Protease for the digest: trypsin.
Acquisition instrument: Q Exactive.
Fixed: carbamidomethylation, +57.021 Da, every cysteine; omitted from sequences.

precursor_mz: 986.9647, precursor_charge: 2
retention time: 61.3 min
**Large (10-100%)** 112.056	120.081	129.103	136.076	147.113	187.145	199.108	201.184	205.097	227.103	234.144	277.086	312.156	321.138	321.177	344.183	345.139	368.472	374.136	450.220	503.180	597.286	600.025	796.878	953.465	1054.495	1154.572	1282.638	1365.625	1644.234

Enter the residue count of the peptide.
Residue count: 17.

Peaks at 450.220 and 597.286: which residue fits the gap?
The residue mass of phenylalanine (F) is 147.068, which matches the gap of 147.066.

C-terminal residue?
The residue is lysine (K).

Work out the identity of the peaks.
y1 +K 147.113; y2 +S 234.144; y3 +S 321.177; y4 +E 450.220; y5 +F 597.286; y8 +NEI 953.465; y9 +T 1054.495; b2 +FG 205.097; y1-H2O 129.103; PE-CO internal 199.108; PE internal 227.103; EM(ox) internal 277.086; TNE internal 345.139; PEM(ox) internal 374.136; PEM(ox)E internal 503.180; Imm-F 120.081

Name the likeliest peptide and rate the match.
FGLPEM(ox)EVTNEIFESSK
Assignment confidence: 0.99

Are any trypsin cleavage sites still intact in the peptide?
It has none.

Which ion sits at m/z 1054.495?
The annotation at m/z 1054.495 is y9, which stands for the last 9 residues (TNEIFESSK), charge 1+.

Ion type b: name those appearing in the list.
b2.